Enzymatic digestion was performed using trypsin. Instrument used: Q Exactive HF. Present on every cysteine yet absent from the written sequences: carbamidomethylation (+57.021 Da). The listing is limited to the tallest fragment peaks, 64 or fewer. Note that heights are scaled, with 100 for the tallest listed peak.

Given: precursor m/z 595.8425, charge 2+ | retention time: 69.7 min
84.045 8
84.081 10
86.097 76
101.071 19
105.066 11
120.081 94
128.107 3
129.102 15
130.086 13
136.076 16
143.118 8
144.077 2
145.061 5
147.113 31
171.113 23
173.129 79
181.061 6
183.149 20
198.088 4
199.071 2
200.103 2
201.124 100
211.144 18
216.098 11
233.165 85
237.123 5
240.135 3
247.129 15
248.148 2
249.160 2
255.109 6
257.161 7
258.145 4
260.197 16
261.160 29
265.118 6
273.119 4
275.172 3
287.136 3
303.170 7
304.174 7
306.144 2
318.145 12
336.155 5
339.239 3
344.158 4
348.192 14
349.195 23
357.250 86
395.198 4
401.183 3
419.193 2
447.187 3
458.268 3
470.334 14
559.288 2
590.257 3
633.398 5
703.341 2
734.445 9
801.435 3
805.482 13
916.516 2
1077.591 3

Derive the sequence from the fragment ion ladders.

The precursor, m/z 595.8425 with charge state 2+, has neutral mass 1189.670 Da.

y series from the C-terminal end, starting value H2O + H+ (19.018):
y1 147.113: +128.095 = K
y2 260.197: +113.084 = L/I
y3 357.250: +97.053 = P
y4 470.334: +113.084 = L/I
y5 633.398: +163.064 = Y
y6 734.445: +101.047 = T
y7 805.482: +71.037 = A
y? 1077.591: +272.109 = a gap of unknown composition
Going from the last y ion to the whole peptide (MH+): 113.09 = L/I

b ions read from the N-terminal end; the starting point is a proton (1.007):
b2 171.113: +170.106 = a gap that could be A + V, or G + L/I
b3 258.145: +87.032 = S

Joining the ladders at b 171.113 and y 1077.591: 57.02 = G
Joining the ladders at b 258.145 and y 805.482: 128.06 = Q

LGSQATYLPLK matches; calculated mass 1189.671 Da. The masses do not tell L from I, so that choice is not read from the ladders.

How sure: 0.99
Peak annotations: [(147.113, "y1"), (260.197, "y2"), (357.250, "y3"), (470.334, "y4"), (633.398, "y5"), (734.445, "y6"), (805.482, "y7"), (1077.591, "y10"), (171.113, "b2"), (258.145, "b3"), (129.102, "y1-H2O"), (130.086, "y1-NH3"), (339.239, "y3-H2O"), (916.516, "y8-NH3"), (458.268, "y8-H2O++"), (240.135, "b3-H2O"), (703.341, "b7-H2O"), (143.118, "a2"), (255.109, "int GSQ-H2O"), (273.119, "int GSQ"), (287.136, "int SQA"), (318.145, "int ATY-H2O"), (336.155, "int ATY"), (344.158, "int GSQA"), (84.045, "Q-NH3 immonium"), (84.081, "K-NH3 immonium"), (86.097, "L/I immonium"), (101.071, "Q immonium"), (136.076, "Y immonium")]